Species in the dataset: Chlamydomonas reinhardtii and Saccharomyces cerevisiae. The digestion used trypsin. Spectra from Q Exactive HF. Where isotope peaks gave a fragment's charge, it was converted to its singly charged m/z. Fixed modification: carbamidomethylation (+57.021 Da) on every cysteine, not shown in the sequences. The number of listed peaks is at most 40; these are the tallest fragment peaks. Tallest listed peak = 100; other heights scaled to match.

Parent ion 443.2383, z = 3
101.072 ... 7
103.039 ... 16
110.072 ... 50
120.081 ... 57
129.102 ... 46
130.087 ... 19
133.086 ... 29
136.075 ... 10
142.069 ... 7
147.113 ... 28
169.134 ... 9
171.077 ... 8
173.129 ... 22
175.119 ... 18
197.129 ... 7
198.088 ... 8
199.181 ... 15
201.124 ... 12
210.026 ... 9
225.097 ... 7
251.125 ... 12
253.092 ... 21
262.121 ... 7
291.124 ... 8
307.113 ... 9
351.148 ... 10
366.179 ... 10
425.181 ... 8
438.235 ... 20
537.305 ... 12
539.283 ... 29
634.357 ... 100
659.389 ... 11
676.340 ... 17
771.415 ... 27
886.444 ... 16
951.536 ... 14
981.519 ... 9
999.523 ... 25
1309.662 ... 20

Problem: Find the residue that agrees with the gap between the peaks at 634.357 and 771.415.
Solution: The step is 137.058; histidine (H) has residue mass 137.059 and matches it.

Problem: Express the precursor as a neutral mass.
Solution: 1326.693 Da, the result of (m/z minus 1.00728) times 3.

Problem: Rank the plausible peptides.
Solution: QSILDHPVGSFK (firm, 99%)

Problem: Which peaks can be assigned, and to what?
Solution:
| m/z | ion |
|---|---|
| 101.072 | a1 |
| 110.072 | immonium H |
| 120.081 | immonium F |
| 129.102 | y1-H2O |
| 130.087 | y1-NH3 |
| 147.113 | y1 |
| 169.134 | internal PV-CO |
| 173.129 | internal SI-CO |
| 197.129 | internal PV |
| 198.088 | b2-H2O |
| 201.124 | internal SI |
| 225.097 | internal DH-CO |
| 253.092 | internal DH |
| 366.179 | internal LDH |
| 438.235 | y4 |
| 537.305 | y5 |
| 539.283 | b5-H2O |
| 634.357 | y6 |
| 676.340 | b6-H2O |
| 771.415 | y7 |
| 886.444 | y8 |
| 981.519 | y9-H2O |
| 999.523 | y9 |

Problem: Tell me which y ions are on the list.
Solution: y1, y4, y5, y6, y7, y8 and y9.

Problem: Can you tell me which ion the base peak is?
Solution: The annotation at m/z 634.357 is y6, which stands for the last 6 residues (PVGSFK), charge 1+.